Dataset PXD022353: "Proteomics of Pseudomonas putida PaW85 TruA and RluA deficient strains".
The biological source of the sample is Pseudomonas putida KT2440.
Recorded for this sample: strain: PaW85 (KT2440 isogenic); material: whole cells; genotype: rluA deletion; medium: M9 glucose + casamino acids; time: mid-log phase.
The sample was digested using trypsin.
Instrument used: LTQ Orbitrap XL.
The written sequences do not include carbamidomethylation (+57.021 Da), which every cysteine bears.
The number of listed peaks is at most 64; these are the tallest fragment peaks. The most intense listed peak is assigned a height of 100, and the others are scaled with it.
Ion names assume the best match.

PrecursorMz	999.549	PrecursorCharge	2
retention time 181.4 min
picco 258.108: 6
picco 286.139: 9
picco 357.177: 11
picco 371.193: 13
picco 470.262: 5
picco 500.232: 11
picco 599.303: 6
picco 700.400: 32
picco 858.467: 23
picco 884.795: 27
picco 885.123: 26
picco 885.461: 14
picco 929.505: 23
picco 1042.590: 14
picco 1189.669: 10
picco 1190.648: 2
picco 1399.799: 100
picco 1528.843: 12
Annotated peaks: internal DAA 258.11, b3 286.14, b4 357.18, internal DAAL 371.19, b5 470.26, b6 599.30, y12^2 700.40, y7 858.47, y8 929.51, y9 1042.59, y10 1189.67, y12 1399.80, y13 1528.84
Top hit: VDAALEPLFIAPSKELER
Confidence: fairly confident, 90%
Also possible: none found
Modifications: none
Chemical formula: C91H148N22O28
Calculated monoisotopic mass: 1997.0833 Da
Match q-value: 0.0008
From protein: Farnesyl diphosphate synthase (ispA, Q88QG6)
Taxon: Pseudomonas putida
Observed mass: 1997.083 Da
Residues whose order the peaks leave open: V1-A3, P7-L8, P12-R18